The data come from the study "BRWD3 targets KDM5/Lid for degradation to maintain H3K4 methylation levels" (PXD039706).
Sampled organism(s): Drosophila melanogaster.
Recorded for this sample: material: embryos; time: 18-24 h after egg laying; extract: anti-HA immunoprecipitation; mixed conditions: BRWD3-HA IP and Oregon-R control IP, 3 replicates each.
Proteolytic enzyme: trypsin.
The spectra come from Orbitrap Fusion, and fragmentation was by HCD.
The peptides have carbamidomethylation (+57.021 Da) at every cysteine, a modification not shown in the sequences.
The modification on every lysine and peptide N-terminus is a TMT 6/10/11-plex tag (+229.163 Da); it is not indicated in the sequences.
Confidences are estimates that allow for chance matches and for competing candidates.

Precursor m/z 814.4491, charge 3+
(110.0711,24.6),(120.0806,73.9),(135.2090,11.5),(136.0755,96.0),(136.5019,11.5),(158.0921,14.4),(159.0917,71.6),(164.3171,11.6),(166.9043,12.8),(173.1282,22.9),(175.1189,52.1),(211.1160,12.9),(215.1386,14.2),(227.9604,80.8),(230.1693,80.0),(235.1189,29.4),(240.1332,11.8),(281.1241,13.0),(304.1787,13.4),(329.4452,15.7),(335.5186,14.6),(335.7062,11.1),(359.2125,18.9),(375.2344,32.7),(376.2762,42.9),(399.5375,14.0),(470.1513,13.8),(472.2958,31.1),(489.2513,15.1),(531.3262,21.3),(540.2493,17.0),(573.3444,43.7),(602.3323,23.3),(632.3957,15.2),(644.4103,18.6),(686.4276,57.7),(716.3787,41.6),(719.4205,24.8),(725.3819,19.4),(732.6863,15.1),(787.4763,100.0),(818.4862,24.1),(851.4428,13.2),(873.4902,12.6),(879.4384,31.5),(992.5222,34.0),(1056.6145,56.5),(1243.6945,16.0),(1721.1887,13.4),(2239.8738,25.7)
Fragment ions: 158.0921 y1-NH3, 159.0917 imm. W, 175.1189 y1, 230.1693 intact tag, 359.2125 b1, 375.2344 y3, 472.2958 b2, 531.3262 y5, 573.3444 b3, 644.4103 y6, 686.4276 b4, 787.4763 b5, 1056.6145 y11
First choice: ELTLTPSNNWGGQGLLGVSIR (prob. 99%)
Mods: only the fixed ones; Elemental formula: C105[13C]4H178N29[15N]O33; Theoretical neutral mass: 2440.3277 Da; Precursor mass error: -0.9 ppm; Intensity explained: 40%; Backbone bonds with an ion: 10 of 20; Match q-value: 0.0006; Protein match: Grasp65 (Grasp65, Q9VW57); Taxon: Drosophila melanogaster